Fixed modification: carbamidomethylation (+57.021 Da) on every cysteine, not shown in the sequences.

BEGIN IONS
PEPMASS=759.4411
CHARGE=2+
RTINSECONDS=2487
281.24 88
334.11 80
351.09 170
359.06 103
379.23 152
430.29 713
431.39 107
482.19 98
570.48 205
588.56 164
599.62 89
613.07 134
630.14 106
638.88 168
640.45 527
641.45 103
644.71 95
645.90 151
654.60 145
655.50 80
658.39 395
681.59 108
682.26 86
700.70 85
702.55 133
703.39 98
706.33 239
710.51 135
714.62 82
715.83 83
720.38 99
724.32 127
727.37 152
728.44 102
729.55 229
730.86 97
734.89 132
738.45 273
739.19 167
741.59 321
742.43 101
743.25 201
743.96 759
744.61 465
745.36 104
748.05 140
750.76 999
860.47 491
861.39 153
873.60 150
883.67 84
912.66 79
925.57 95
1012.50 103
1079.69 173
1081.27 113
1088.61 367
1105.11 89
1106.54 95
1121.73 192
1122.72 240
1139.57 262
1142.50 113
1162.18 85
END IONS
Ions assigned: [(379.23, "b4"), (430.29, "y3"), (431.39, "y3 isotope"), (570.48, "y10++"), (638.88, "y11++"), (658.39, "y5"), (727.37, "b8-H2O"), (745.36, "b8"), (750.76, "parent-H2O++"), (860.47, "b9"), (861.39, "b9 isotope"), (925.57, "y8-H2O"), (1088.61, "b11"), (1139.57, "y10")]
Sequence: LGAHPVGLDLDRVR (confidence 0.70); or LGAHPVGLDIDRVR (confidence 0.20)
Measured neutral mass: 1516.868 Da

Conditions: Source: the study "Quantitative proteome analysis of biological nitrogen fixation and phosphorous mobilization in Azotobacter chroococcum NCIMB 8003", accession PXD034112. Sample conditions: organism: Azotobacter chroococcum; strain: NCIMB 8003; material: cells. The digestion used trypsin. Data were collected with CID fragmentation on Orbitrap Fusion. MS2 resolution: low (0.5 m/z tolerance).